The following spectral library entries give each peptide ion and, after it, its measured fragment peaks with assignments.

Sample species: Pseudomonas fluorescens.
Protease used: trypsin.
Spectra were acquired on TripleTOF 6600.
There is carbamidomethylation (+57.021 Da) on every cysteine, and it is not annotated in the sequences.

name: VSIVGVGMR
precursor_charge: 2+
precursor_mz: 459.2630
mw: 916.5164
(86.095 3) immonium L/I
(187.106 2) b2
(274.187 2)
(282.179 3) b3-H2O
(300.191 2) b3
(363.179 1) y3
(365.732 1)
(399.256 2) b4
(418.204 1)
(462.246 2) y4
(519.269 28) y5
(534.339 1)
(559.325 2)
(618.334 29) y6
(658.391 2)
(730.456 11)
(731.432 12)
(818.450 11) y8
(915.538 7)
(917.525 100)
(918.509 10)
Confidence: confident